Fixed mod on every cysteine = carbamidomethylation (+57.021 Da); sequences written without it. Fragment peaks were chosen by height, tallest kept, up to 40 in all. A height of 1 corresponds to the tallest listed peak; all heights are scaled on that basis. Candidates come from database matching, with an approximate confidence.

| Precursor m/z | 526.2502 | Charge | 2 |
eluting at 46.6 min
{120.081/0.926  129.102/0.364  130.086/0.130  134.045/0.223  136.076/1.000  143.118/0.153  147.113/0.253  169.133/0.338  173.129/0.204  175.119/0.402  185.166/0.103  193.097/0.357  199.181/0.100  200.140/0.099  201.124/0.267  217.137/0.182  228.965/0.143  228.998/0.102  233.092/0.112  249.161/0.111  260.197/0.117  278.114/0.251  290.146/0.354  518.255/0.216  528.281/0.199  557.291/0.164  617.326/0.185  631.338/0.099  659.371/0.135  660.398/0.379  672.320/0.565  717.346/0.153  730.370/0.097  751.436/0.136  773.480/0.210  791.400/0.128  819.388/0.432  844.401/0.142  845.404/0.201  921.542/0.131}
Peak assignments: 134.045 (y(1)); 557.291 (b(5)); 672.320 (b(6)); 819.388 (b(7)); 120.081 (immonium F)
Likeliest peptide: KEDLADFVD, 98%
Modified residues: none | Calculated mass: 1050.4870 Da | Matched intensity: 23% | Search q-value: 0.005 | Observed mass: 1050.486 Da | Cleavage: one end was not made by the enzyme

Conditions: Sample conditions: organism: Metallosphaera javensis and Candidatus Micrarchaeota ARM-1; material: whole cells; treatment: co-culture with symbiont ARM-1. The proteins were cleaved with trypsin. Setup: Orbitrap Exploris 480, HCD.